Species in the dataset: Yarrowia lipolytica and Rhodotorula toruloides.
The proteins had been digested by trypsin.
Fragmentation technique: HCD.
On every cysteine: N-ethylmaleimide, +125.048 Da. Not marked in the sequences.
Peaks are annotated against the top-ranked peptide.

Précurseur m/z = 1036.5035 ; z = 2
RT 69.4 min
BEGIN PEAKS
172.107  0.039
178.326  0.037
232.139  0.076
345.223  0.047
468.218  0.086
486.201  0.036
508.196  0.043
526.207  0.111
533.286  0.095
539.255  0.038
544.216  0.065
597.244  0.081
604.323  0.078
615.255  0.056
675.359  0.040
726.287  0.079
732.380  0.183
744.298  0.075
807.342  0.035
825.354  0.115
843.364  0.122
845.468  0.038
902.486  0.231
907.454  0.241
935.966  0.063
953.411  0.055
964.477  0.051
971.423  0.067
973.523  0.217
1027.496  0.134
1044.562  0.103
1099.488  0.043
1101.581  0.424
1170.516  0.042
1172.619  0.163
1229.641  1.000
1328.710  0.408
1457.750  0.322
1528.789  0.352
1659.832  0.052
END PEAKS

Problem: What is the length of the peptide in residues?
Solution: Peptide length = 25 residues.

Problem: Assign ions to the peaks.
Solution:
- y2 +GR, 232.139
- y3 +L, 345.223
- y5 +GM, 533.286
- y6 +A, 604.323
- y7 +A, 675.359
- y8 +G, 732.380
- y9 +L, 845.468
- y10 +G, 902.486
- y11 +A, 973.523
- y12 +A, 1044.562
- y13 +G, 1101.581
- y14 +A, 1172.619
- y15 +G, 1229.641
- y16 +V, 1328.710
- y17 +E, 1457.750
- y18 +A, 1528.789
- y19 +M, 1659.832
- y21^2+ +PG, 907.454
- y22^2+ +G, 935.966
- y23^2+ +G, 964.477
- b7, 544.216
- b8 +A, 615.255
- b9 +E, 744.298
- b10 +V, 843.364
- b12 +GA, 971.423
- b14 +GA, 1099.488
- b15 +A, 1170.516
- b7-18, 526.207
- b8-18, 597.244
- b9-18, 726.287
- b10-18, 825.354
- b12-18, 953.411
- parent-18^2+, 1027.496
- internal-PGMAE, 486.201

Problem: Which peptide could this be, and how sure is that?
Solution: {"GSGGPGMAEVGAGAAGLGAAGMLGR": "99%"}

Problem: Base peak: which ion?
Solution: Ion y15 is the peak at m/z 1229.641: the last 15 residues (GAGAAGLGAAGMLGR), charge 1+.

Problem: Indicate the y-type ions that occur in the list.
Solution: y2, y3, y5, y6, y7, y8, y9, y10, y11, y12, y13, y14, y15, y16, y17, y18, y19, y21, y22 and y23.